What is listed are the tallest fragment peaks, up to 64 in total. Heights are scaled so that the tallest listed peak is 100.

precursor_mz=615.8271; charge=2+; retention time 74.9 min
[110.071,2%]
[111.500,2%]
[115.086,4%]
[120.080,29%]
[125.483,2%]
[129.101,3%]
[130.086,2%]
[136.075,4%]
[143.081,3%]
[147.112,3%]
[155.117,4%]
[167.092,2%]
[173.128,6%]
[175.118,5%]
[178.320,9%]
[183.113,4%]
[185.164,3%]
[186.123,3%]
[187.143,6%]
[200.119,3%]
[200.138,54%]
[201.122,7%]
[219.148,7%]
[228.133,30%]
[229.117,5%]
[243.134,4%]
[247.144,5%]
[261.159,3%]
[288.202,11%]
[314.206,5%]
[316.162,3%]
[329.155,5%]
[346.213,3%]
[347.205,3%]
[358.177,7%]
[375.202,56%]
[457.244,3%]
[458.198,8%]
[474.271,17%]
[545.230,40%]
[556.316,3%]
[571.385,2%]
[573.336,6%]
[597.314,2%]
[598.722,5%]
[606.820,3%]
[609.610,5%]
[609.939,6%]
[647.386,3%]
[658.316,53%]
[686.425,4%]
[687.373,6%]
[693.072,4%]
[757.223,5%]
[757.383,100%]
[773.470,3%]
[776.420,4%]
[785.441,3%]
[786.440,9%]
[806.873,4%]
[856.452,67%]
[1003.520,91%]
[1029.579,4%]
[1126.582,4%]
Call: NLFVVLSEN[Ammonia-loss]GR
P(correct): 0.70
Other contenders: other 0.30
Measured neutral mass: 1229.640 Da
Peak annotations:
imm(F): 120.080
internal LS-CO: 173.128
y1: 175.118
internal LS-H2O: 183.113
a2: 200.138
internal LS: 201.122
internal FV-CO: 219.148
b2: 228.133
internal FV: 247.144
internal LF: 261.159
y3: 329.155
internal FVV: 346.213
a3: 347.205
b3-NH3: 358.177
b3: 375.202
b4-NH3: 457.244
y4: 458.198
b4: 474.271
y5: 545.230
b5-NH3: 556.316
b5: 573.336
prec-H2O++: 606.820
y6: 658.316
b6: 686.425
y7: 757.383
y8: 856.452
y9: 1003.520

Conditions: The study covers Yarrowia lipolytica and Rhodotorula toruloides. Conditions of this sample: strain: IFO0880; material: cells; method: label-free data-dependent acquisition, Orbitrap Fusion Lumos. Proteolytic enzyme: trypsin. The experiment used HCD for fragmentation.